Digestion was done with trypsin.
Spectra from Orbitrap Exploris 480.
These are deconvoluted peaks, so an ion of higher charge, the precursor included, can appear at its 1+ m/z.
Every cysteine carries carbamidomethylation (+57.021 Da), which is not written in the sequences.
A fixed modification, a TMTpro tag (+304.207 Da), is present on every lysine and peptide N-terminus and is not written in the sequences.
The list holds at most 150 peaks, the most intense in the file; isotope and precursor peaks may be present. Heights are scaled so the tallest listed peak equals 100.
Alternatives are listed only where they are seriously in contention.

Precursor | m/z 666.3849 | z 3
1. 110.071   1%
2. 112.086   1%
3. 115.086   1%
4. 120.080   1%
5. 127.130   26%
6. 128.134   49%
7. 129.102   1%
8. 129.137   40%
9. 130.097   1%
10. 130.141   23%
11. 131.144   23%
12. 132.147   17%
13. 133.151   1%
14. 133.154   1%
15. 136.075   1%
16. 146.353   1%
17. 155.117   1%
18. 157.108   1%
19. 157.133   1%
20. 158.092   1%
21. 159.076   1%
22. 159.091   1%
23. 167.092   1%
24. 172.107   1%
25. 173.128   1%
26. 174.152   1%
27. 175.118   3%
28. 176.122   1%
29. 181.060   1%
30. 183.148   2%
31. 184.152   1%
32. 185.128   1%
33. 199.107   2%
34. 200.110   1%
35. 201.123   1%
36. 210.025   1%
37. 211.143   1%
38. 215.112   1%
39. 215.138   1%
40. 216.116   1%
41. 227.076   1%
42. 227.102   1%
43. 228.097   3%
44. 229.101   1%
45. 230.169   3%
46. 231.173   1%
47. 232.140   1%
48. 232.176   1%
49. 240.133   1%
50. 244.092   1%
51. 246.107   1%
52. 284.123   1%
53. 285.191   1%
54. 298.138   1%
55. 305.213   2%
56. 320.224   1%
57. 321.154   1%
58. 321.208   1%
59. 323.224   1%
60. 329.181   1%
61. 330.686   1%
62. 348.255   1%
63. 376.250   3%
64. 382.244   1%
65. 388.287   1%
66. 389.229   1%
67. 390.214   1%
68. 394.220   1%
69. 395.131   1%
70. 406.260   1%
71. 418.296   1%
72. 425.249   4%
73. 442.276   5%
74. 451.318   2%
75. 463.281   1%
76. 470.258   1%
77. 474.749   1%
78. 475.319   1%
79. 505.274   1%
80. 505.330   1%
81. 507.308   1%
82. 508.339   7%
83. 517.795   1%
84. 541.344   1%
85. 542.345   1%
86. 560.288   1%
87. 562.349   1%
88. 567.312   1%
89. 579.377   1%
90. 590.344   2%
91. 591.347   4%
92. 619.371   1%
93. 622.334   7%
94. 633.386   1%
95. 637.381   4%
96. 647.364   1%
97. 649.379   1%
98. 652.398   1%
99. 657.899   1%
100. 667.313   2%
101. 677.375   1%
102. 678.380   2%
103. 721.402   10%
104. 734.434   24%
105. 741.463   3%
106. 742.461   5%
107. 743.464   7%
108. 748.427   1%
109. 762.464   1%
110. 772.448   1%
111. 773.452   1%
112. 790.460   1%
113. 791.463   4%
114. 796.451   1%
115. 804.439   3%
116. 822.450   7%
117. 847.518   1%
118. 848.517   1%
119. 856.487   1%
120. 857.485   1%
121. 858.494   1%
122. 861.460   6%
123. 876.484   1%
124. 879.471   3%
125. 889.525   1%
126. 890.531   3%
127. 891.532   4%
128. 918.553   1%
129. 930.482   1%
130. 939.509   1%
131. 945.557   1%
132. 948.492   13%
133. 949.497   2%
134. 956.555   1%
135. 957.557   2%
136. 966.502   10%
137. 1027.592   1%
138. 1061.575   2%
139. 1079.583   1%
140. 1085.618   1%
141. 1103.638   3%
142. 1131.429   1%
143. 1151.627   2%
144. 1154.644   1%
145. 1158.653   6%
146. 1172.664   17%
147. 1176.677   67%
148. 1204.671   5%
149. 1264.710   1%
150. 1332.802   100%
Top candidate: TTDVTGSIALPEGK
Chance of being right: 99%
Other contenders: nothing close
PTMs: only the fixed ones
Intensity explained: 49%
Bond coverage: 13 of 13
Observed mass: 1996.133 Da
Order not shown by the fragments: none
Identified fragments: 127.130 (reporter ion); 128.134 (reporter ion); 129.137 (reporter ion); 130.141 (reporter ion); 131.144 (reporter ion); 132.147 (reporter ion); 133.151 (reporter ion); 133.154 (reporter ion); 228.097 (int. TGS-H2O); 229.101 (int. TGS-H2O+i); 246.107 (int. TGS); 284.123 (int. PEG); 305.213 (whole tag); 329.181 (int. GSIA); 406.260 (b1); 451.318 (y1); 507.308 (b2); 508.339 (y2); 619.371 (y3-H2O); 622.334 (b3); 637.381 (y3); 721.402 (b4); 734.434 (y4); 796.451 (y13²⁺); 804.439 (b5-H2O); 822.450 (b5); 847.518 (y5); 861.460 (b6-H2O); 879.471 (b6); 918.553 (y6); 948.492 (b7-H2O); 949.497 (b7-H2O+i); 966.502 (b7); 1061.575 (b8-H2O); 1079.583 (b8)